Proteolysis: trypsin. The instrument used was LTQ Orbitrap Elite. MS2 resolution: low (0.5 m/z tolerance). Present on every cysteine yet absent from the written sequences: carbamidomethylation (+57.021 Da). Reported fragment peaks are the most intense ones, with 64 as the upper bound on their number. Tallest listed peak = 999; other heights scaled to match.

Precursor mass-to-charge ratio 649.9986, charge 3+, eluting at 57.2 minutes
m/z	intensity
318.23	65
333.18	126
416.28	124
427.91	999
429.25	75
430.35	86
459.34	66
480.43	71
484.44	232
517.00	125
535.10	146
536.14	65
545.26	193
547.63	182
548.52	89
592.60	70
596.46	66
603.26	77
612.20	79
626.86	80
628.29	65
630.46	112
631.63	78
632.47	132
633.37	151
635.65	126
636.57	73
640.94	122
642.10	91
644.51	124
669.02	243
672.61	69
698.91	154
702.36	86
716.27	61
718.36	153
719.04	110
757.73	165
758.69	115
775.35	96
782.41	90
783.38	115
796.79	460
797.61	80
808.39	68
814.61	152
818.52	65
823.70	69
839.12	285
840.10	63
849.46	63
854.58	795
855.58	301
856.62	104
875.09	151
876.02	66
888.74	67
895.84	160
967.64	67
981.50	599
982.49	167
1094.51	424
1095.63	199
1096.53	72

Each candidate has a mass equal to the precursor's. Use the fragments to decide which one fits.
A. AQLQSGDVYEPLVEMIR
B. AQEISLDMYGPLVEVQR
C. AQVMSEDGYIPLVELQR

Candidate C, AQVMSEDGYIPLVELQR. Matching the b and y ions to the spectrum gives 4 for A, 7 for B and 15 for C.

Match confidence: very strong
Fragment matches: 416.28 y3 | 427.91 y7++ | 430.35 b4 | 484.44 y8++ | 545.26 y4 | 596.46 b11++ | 628.29 b6-H2O | 644.51 y5 | 702.36 b13++ | 716.27 y12++ | 757.73 y6 or b14-H2O++ | 814.61 b15-H2O++ | 818.52 b8 | 823.70 b15++ | 854.58 y7 | 855.58 y7 iso1 | 875.09 y15++ | 967.64 y8 | 981.50 b9 | 982.49 b9 iso1 | 1094.51 b10 | 1095.63 b10 iso1